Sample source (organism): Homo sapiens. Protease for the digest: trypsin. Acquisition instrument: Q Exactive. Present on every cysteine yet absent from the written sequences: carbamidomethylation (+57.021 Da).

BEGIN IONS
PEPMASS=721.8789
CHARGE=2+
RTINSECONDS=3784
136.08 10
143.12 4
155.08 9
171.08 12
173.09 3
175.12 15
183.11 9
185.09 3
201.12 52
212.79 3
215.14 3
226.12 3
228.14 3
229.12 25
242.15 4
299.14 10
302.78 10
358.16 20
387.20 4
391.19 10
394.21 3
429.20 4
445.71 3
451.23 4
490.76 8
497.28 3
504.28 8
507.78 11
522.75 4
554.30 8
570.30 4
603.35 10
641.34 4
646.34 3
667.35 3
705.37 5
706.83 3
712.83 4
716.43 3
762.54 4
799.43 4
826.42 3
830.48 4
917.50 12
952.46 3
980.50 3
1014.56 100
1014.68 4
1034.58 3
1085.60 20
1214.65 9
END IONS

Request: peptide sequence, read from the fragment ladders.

The precursor m/z of 721.8789 at charge 2+ translates to a neutral mass of 1441.743 Da.

y ions in order from the C-terminus, measured from water plus a proton (19.018):
y1 175.12: +156.10 = R
y3 391.19: +216.07 = maybe D + T, or E + S; order not shown
y4 504.28: +113.09 = L/I
y5 603.35: +99.07 = V
y6 716.43: +113.08 = L/I
y7 830.48: +114.05 = N
y8 917.50: +87.02 = S
y9 1014.56: +97.06 = P
y10 1085.60: +71.04 = A
y11 1214.65: +129.05 = E
Interval from the last y ion to the full peptide (MH+): 228.10 = maybe D + L/I, or E + V, or M + P, or N + N; order not shown

b ladder as read from the N-terminus, with a proton (1.007) as the base:
b2 229.12: +228.11 = maybe D + L/I, or E + V, or M + P; order not shown
b3 358.16: +129.04 = E
b4 429.20: +71.04 = A

Result: (228.11 Da)EAPSNLVL(216.07 Da)R, incomplete where a mass is shown. Leu and Ile weigh the same, so both are written L.

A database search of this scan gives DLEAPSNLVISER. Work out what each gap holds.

228.11 Da is DL, whose residues add up to 228.111.
216.07 Da is SE, whose residues add up to 216.075.
The whole peptide comes to 1441.741 Da, against 1441.743 measured.

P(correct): 0.99
Assigned peaks: 175.12 y1; 185.09 PS internal; 201.12 a2; 228.14 NL internal; 229.12 b2; 299.14 PSN internal; 358.16 b3; 391.19 y3; 429.20 b4; 504.28 y4; 507.78 y9²⁺; 603.35 y5; 716.43 y6; 830.48 y7; 917.50 y8; 1014.56 y9; 1085.60 y10; 1214.65 y11